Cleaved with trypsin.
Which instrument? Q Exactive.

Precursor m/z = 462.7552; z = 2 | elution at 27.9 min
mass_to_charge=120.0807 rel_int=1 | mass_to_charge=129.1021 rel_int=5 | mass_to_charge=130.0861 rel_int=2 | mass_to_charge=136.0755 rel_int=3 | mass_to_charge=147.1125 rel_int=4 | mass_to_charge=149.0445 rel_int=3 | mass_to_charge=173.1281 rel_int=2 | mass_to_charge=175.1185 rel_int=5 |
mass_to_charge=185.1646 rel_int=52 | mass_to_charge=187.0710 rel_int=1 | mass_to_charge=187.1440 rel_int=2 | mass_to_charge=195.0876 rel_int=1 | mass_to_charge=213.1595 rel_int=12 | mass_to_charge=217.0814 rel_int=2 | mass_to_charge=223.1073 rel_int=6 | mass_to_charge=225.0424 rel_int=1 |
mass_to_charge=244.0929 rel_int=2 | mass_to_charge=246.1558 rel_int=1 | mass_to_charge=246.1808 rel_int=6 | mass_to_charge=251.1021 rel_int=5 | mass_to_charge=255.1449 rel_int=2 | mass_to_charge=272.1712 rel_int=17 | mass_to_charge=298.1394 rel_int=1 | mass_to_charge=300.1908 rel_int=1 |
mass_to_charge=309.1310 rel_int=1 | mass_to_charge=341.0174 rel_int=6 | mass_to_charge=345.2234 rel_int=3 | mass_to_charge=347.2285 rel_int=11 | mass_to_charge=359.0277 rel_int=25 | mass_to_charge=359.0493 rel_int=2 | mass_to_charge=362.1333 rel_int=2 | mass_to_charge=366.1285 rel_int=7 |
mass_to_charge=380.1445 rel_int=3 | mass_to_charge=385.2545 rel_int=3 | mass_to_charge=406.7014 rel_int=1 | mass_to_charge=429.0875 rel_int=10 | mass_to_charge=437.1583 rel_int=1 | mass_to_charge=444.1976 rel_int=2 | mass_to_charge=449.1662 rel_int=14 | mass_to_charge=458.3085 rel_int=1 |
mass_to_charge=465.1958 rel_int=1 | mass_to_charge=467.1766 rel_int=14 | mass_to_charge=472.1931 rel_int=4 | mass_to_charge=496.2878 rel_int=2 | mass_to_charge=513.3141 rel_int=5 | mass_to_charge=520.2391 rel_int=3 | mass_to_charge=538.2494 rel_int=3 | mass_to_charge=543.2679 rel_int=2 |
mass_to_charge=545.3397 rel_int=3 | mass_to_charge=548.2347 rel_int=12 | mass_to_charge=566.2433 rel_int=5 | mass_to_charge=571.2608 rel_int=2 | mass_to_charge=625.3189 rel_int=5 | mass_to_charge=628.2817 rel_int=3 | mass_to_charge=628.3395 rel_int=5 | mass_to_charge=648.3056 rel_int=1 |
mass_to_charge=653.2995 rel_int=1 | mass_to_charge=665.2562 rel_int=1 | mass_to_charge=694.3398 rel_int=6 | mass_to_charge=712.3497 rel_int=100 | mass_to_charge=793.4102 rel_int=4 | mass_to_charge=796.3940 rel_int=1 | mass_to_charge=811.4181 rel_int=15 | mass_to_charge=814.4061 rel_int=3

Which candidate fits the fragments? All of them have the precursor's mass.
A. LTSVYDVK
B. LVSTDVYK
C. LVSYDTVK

C, sequence LVSYDTVK. Matched b and y ions by option: 3 for A, 6 for B and 8 for C.

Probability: 99%
Fragment annotation:
129.1021,y(1)-18
130.0861,y(1)-17
136.0755,imm Y
147.1125,y(1)
185.1646,a(2)
213.1595,b(2)
217.0814,internal-DT
223.1073,internal-SY-28
246.1808,y(2)
251.1021,internal-SY
300.1908,b(3)
347.2285,y(3)
362.1333,internal-YDT-18
366.1285,internal-SYD
380.1445,internal-YDT
465.1958,internal-VSYD
467.1766,internal-SYDT
625.3189,y(5)
694.3398,y(6)-18
712.3497,y(6)
793.4102,y(7)-18
811.4181,y(7)
Probably co-isolated: GHGGYVGEDQIPR, charge 3, m/z 462.22; its peaks: y(1) 175.1185, b(2) 195.0876, y(2) 272.1712, b(4) 309.1310, y(3) 385.2545, b(5) 472.1931, y(4) 513.3141, b(6) 571.2608, b(7) 628.2817, y(5) 628.3395, y(7) 814.4061